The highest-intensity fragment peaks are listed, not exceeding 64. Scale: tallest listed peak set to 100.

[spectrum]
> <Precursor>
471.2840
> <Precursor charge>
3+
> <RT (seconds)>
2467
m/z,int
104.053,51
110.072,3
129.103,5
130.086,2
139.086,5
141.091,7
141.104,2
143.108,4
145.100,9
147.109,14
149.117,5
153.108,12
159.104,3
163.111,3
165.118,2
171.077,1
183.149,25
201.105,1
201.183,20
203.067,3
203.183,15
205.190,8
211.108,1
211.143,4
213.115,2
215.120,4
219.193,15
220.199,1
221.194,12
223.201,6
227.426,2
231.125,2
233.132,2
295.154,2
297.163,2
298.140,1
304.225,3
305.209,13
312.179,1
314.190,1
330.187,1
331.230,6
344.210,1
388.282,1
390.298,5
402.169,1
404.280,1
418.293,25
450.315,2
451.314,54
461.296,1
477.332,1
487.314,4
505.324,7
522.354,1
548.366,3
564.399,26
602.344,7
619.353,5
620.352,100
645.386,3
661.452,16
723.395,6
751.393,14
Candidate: (+304.21)-LSDMPLK(+304.21) 98%
Modified residues: an iTRAQ 8-plex tag on the N-terminus and an iTRAQ 8-plex tag on K7 | Elemental formula: C49[13C]14H110N14[15N]2O17S | Error: -4.5 ppm | Share of listed intensity explained: 64% | Backbone bonds with an ion: 6 of 6 | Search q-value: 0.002 | Neutral mass: 1410.830 Da | Order taken from the database: none
Peak labels: 104.05 immonium M | 183.15 internal-PL-CO | 211.14 internal-PL | 305.21 intact tag | 331.23 y3 2+ | 390.30 a1 | 418.29 b1 | 451.31 y1 | 477.33 a2 | 487.31 b2-H2O | 505.32 b2 | 564.40 y2 | 602.34 b3-H2O | 620.35 b3 | 661.45 y3 | 723.40 a4 | 751.39 b4

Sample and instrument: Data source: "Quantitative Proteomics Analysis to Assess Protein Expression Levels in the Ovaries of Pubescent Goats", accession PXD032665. Source species: Capra hircus. The sample: strain: Anhui white goat; material: ovary; itraq mix: prepubertal and pubertal ovaries. Enzyme used for proteolysis: trypsin. Tandem mass spectra were obtained on Q Exactive HF.